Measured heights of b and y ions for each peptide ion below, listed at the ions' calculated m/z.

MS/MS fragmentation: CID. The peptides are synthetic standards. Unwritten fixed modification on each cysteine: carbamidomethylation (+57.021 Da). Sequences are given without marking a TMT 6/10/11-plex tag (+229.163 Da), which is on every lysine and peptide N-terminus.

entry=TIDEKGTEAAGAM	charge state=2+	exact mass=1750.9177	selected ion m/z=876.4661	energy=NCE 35
#m/z | norm. int. % | Ion
1531.837 | 2 | b11
1474.815 | 2 | b10
1403.778 | 2 | b9
1332.741 | 6 | b8
1308.630 | 3 | y11
1203.698 | 9 | b7
1193.603 | 34 | y10
1102.651 | 3 | b6
1064.561 | 11 | y9
1045.629 | 6 | b5
801.941 | 87 | b12^2
766.422 | 100 | b11^2
737.911 | 82 | b10^2
711.361 | 19 | y12^2
707.303 | 4 | y8
702.393 | 68 | b9^2
688.371 | 22 | b4
666.874 | 71 | b8^2
650.281 | 3 | y7
602.353 | 11 | b7^2
597.305 | 2 | y10^2
559.329 | 47 | b3
551.829 | 5 | b6^2
549.234 | 3 | y6
532.784 | 1 | y9^2
444.302 | 7 | b2

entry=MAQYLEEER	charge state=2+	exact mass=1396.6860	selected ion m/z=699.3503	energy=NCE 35
#m/z | norm. int. % | Ion
1223.582 | 42 | b8
1094.539 | 100 | b7
1037.490 | 47 | y8
966.453 | 37 | y7
965.496 | 75 | b6
838.394 | 20 | y6
836.454 | 47 | b5
723.370 | 44 | b4
675.331 | 12 | y5
562.247 | 8 | y4
560.306 | 36 | b3
433.204 | 33 | y3
432.248 | 17 | b2
361.211 | 26 | b1
304.162 | 66 | y2

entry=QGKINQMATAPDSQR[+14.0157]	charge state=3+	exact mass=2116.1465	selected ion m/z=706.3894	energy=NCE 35
#m/z | norm. int. % | Ion
1501.856 | 1 | b10
1345.653 | 2 | y12
1329.771 | 2 | b8
1258.734 | 6 | b7
1232.569 | 3 | y11
1127.694 | 3 | b6
1118.526 | 3 | y10
999.635 | 2 | b5
990.467 | 13 | y9
965.017 | 17 | b14^2
900.988 | 9 | b13^2
885.592 | 4 | b4
880.470 | 21 | y14^2
859.427 | 28 | y8
857.472 | 100 | b12^2
851.959 | 3 | y13^2
799.958 | 4 | b11^2
788.390 | 24 | y7
772.508 | 5 | b3
751.432 | 49 | b10^2
715.913 | 29 | b9^2
687.342 | 18 | y6
673.330 | 33 | y12^2
665.389 | 83 | b8^2
629.871 | 40 | b7^2
616.305 | 52 | y5
564.351 | 54 | b6^2
559.767 | 4 | y10^2
519.252 | 3 | y4
500.321 | 19 | b5^2
443.300 | 14 | b4^2
430.217 | 2 | y8^2
415.250 | 3 | b2
404.225 | 49 | y3
394.698 | 2 | y7^2
386.758 | 14 | b3^2
358.229 | 8 | b1
344.175 | 2 | y6^2
317.193 | 4 | y2
260.130 | 1 | y4^2

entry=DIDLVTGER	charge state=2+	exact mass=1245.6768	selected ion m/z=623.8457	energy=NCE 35
#m/z | norm. int. % | Ion
1072.572 | 19 | b8
943.530 | 5 | b7
902.494 | 17 | y8
886.508 | 9 | b6
789.410 | 11 | y7
785.461 | 30 | b5
686.392 | 24 | b4
674.383 | 94 | y6
573.308 | 100 | b3
561.299 | 5 | y5
462.231 | 5 | y4
458.281 | 7 | b2
361.183 | 3 | y3
345.197 | 21 | b1

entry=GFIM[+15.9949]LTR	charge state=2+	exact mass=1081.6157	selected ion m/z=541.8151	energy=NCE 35
#m/z | norm. int. % | Ion
908.511 | 100 | b6
807.464 | 79 | b5
796.439 | 17 | y6
694.380 | 81 | b4
649.370 | 17 | y5
547.344 | 62 | b3
434.260 | 38 | b2
389.251 | 23 | y3
287.192 | 15 | b1
276.167 | 12 | y2
175.119 | 58 | y1